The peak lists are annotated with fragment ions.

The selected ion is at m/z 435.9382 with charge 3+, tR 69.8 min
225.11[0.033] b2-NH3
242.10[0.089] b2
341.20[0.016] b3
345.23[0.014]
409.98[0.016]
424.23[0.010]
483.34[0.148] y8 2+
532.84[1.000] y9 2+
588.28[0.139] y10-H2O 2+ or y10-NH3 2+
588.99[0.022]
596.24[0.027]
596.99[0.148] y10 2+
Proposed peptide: IQVFEGVVIK[+8.0142]R[+10.0083] - 0.99
Formula: C48[13C]12H102N10[15N]6O15
Calculated mass: 1304.7935 Da
Explained intensity: 95%
Bonds covered: 3 of 10

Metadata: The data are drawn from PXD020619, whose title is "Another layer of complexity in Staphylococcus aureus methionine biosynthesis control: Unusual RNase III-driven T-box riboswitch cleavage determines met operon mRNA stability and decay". The biological material was derived from Staphylococcus aureus subsp. aureus str. Newman. The digesting enzyme was trypsin. Fragmentation technique: CID. Expect fragment mass errors of up to 0.5 m/z.